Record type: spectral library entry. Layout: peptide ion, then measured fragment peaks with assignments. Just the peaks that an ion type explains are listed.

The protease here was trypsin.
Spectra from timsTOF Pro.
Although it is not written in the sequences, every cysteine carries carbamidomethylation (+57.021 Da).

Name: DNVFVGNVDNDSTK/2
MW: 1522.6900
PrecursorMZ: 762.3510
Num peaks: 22
230.076 13 b2
301.151 6 a3
329.145 28 b3
448.220 2 a4
459.186 6 b4-17
476.211 28 b4
524.747 3 y10(2+)
547.284 6 a5
564.261 8 y5
575.280 8 b5
647.815 2 y12(2+)
648.317 2 y12(2+) iso1
679.288 11 y6
778.355 14 y7
845.419 7 b8
892.400 12 y8
932.390 6 y9-17
949.418 100 y9
1048.488 50 y10
1195.558 43 y11
1276.605 4 y12-18
1523.701 26 precursor
ID confidence: almost certain

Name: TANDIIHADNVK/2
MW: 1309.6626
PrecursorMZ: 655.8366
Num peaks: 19
385.136 5 b4-17
398.724 5 y7(2+)
402.160 27 b4
414.195 5 internal-ANDI
438.170 5 internal-HADN
475.246 16 y4
498.221 5 b5-17
546.281 23 y5
646.842 6 precursor-18(2+)
683.345 100 y6
765.381 23 b7
778.407 13 y7-18
796.430 50 y7
836.420 7 b8
909.516 5 y8
1024.544 16 y9
1065.495 9 b10
1138.587 28 y10
1209.617 17 y11
ID confidence: almost certain

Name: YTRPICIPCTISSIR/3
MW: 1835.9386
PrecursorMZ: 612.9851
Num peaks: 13
458.234 19 y8-18(2+)
462.266 14 y4
467.239 29 y8(2+)
501.241 17 b4-17
575.359 9 y5
631.357 24 b5
631.799 11 b10(2+)
676.399 46 y6
791.386 58 b6
836.428 21 y7
904.469 56 b7
916.467 11 y8-17
933.475 100 y8
ID confidence: almost certain